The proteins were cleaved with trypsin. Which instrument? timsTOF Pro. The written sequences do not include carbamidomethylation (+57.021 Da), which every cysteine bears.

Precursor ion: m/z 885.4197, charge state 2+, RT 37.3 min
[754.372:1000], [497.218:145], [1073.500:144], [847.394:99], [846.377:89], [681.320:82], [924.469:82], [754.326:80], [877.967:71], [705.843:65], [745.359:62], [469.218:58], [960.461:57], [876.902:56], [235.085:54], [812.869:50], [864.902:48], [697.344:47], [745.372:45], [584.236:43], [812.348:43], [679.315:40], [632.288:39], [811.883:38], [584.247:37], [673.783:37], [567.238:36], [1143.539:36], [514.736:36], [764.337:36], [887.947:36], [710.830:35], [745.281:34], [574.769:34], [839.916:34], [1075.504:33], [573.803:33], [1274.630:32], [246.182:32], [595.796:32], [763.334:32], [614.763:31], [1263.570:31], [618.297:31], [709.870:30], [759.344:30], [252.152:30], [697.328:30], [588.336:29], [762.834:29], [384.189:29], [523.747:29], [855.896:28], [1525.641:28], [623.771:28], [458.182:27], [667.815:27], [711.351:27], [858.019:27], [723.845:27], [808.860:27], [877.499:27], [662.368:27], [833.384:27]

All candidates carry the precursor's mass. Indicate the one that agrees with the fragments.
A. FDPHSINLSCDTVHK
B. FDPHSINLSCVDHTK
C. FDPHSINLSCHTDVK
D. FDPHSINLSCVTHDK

FDPHSINLSCHTDVK, candidate C.

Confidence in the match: firm
What each peak is:
- 246.18: y2
- 469.22: a4
- 497.22: b4
- 584.25: b5
- 679.32: b6-H2O
- 697.33: b6
- 705.84: y12++
- 745.36: y13-H2O++
- 754.33: b13-NH3++
- 754.37: y13++
- 759.34: y6
- 762.83: b13++
- 763.33: b13++ 13C
- 811.88: y14++
- 812.35: b14++
- 846.38: y7
- 876.90: parent-NH3++
- 924.47: b8
- 1073.50: y9